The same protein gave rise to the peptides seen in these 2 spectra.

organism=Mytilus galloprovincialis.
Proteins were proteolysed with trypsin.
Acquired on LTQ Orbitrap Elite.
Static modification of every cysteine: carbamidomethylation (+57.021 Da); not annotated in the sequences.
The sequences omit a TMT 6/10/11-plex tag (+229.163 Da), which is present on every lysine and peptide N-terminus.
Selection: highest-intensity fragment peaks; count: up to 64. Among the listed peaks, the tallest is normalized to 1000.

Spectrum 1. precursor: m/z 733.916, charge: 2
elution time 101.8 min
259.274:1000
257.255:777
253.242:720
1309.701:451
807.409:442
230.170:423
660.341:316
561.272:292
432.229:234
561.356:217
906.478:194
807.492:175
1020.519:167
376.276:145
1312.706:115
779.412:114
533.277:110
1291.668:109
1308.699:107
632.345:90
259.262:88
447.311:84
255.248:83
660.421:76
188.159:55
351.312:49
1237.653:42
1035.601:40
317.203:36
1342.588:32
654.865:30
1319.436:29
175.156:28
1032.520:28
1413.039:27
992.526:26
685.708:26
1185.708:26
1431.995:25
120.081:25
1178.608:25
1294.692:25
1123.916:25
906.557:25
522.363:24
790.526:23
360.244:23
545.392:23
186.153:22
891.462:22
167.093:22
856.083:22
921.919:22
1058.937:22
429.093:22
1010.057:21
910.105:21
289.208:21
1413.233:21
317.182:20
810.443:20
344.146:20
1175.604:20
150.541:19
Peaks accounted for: y1 +K at 376.276, y2 +A at 447.311, y3 +N at 561.356, y4 +V at 660.421, y5 +F at 807.492, y6 +V at 906.557, y7 +E at 1035.601, b1 +S at 317.203, b2 +D at 432.229, b3 +E at 561.272, b4 +V at 660.341, b5 +F at 807.409, b6 +V at 906.478, b7 +N at 1020.519, a1 at 289.208, a3 at 533.277, a4 at 632.345, a5 at 779.412, a7 at 992.526, internal-DEV at 344.146, imm F at 120.081, cleaved tag at 230.170
Sequences that fit:
1. SDEVFVNAK (confidence 0.99)

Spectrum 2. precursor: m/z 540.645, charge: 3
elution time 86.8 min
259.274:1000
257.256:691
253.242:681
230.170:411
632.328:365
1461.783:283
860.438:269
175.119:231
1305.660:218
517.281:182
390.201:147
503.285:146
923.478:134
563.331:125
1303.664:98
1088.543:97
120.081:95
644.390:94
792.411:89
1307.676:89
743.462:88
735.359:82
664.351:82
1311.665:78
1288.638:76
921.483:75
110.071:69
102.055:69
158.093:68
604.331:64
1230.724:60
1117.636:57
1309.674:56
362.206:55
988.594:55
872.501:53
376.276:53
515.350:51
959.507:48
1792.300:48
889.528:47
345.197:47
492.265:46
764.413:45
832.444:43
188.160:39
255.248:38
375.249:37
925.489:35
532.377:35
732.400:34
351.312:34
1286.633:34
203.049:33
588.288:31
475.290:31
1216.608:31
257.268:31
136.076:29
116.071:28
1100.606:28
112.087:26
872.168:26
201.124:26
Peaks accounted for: y1 +R at 175.119, y2 +K at 532.377, y5 +EVE at 889.528, y6 +V at 988.594, y7 +E at 1117.636, y8 +L at 1230.724, b1 +C at 390.201, b2 +L at 503.285, b3 +E at 632.328, b5 +VE at 860.438, b6 +V at 959.507, b7 +E at 1088.543, y1-NH3 at 158.093, y2-NH3 at 515.350, y3-NH3 at 644.390, y4-NH3 at 743.462, y5-NH3 at 872.501, y7-NH3 at 1100.606, a1 at 362.206, a2 at 475.290, a3 at 604.331, a5 at 832.444, imm E at 102.055, imm R-NH3 at 112.087, cleaved tag at 230.170
Sequences that fit:
1. CLEVEVEKR (confidence 0.99)

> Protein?
non-specific serine/threonine protein kinase (MGAL_10B094102, A0A8B6HFZ0).

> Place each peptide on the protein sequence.
SDEVFVNAK (126-134), CLEVEVEKR (444-452).

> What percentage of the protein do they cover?
18 out of 486 residues (4%).